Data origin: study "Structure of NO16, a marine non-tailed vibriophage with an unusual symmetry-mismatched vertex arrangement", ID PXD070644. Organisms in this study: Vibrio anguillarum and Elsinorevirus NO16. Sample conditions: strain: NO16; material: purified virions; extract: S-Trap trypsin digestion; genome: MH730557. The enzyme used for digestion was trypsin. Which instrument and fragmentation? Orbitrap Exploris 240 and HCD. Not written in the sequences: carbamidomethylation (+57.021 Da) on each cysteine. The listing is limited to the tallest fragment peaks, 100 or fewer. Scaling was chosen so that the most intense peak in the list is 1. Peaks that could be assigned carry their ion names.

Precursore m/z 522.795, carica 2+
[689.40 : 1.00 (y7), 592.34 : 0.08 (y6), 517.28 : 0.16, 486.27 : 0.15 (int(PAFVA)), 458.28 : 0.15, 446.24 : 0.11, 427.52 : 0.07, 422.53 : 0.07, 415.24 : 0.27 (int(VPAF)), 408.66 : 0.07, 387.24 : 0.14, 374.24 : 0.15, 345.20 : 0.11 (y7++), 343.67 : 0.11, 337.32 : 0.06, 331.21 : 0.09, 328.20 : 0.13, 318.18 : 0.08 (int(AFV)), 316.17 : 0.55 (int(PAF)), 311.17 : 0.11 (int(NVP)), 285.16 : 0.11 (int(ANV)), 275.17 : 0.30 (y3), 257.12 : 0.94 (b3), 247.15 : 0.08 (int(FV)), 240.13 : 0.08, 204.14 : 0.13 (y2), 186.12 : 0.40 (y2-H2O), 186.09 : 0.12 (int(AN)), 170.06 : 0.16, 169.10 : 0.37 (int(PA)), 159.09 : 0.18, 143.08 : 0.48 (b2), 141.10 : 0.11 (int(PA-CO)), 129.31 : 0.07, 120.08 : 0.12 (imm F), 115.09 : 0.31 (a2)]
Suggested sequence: AANVPAFVAGK, 99%
Bonds covered: 6 of 10; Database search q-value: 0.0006; Source protein: DNA-binding protein HU-alpha (hupA, A0A191W6X7); Protein positions: 73-83; Specificity: one end was not made by the enzyme; Order not fixed by the main ion series: A6-V8, G10-K11